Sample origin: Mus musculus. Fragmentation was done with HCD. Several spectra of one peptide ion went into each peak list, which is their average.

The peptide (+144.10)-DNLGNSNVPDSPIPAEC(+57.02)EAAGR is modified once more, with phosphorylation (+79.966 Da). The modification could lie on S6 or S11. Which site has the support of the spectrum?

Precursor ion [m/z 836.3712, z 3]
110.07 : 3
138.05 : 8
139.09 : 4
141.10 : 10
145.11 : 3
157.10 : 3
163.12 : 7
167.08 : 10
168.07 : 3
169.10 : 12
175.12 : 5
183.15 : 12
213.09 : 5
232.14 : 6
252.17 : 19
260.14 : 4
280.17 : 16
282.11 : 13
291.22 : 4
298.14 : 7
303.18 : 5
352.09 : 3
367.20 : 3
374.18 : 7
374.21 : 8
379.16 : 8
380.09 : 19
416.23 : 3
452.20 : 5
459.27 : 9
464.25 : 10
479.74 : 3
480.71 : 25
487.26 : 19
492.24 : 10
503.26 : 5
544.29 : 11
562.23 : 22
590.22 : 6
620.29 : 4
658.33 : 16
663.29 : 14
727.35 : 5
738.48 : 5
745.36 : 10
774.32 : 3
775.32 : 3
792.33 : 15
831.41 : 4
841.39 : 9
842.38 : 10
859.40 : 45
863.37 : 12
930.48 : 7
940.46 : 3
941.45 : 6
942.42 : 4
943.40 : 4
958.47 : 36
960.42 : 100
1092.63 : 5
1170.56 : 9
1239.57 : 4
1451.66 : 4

The modification is located at S11, i.e. (+144.10)-DNLGNSNVPDS(+79.97)PIPAEC(+57.02)EAAGR. On the basis of b6 at 745.36, b7 at 859.40 and b8 at 958.47, the site that fits is S11, not S6.

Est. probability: 0.99
Peak annotations: 141.10 int(PA-CO), 145.11 tag ion, 169.10 int(PA), 175.12 y1, 213.09 int(PD), 232.14 y2, 260.14 b1, 298.14 int(PAE), 303.18 y3, 374.18 b2, 374.21 y4, 380.09 int(PDS(+79.97)), 459.27 a3, 480.71 y9++, 487.26 b3, 503.26 y5, 544.29 b4, 590.22 int(PDS(+79.97)PI), 620.29 y12-H3PO4++, 658.33 b5, 663.29 y6, 727.35 b6-H2O, 745.36 b6, 774.32 y7-H2O, 775.32 y14++, 792.33 y7, 831.41 a7, 841.39 b7-H2O, 842.38 b7-NH3, 859.40 b7, 863.37 y8, 930.48 a8, 940.46 b8-H2O, 941.45 b8-NH3, 943.40 y9-NH3, 958.47 b8, 960.42 y9, 1170.56 b10, 1239.57 b11-H3PO4, 1451.66 y14-H3PO4